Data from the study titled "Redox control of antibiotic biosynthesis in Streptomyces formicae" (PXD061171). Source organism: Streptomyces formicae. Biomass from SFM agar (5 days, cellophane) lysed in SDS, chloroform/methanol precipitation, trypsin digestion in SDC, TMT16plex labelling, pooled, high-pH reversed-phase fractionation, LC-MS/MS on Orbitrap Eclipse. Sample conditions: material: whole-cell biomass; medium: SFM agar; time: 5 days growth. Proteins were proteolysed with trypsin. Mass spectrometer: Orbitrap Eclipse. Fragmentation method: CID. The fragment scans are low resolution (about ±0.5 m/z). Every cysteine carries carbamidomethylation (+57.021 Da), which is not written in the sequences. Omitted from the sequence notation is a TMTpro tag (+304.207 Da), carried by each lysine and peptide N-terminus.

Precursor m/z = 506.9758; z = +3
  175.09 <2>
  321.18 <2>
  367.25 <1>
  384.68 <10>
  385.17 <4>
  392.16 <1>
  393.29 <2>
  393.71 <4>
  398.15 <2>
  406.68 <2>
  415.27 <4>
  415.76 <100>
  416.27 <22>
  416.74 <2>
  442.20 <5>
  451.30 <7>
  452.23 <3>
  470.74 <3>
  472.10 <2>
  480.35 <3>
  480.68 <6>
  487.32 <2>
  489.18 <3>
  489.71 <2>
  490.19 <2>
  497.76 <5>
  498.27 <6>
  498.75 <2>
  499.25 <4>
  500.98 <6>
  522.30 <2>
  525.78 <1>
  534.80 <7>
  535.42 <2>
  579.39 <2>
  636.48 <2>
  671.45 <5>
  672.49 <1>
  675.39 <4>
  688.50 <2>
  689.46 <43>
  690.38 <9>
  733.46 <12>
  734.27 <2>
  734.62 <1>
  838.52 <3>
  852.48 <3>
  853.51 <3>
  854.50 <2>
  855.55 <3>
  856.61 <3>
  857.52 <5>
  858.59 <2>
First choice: SLPSPPGGAK (almost certain, 99%)
Chemical formula: C56[13C]14H117N13[15N]4O19
Calculated monoisotopic mass: 1517.9063 Da
Precursor error: -0.5 ppm
Fragment assignments: b5-H2O++ 384.68; y6++ 415.76; y1+ 451.30; b2-H2O+ 487.32; y2+ 522.30; y3+ 579.39; y4+ 636.48; b4-H2O+ 671.45; b4-H2O+ isotope 672.49; b4+ 689.46; b4+ isotope 690.38; y5+ 733.46; y5+ isotope 734.27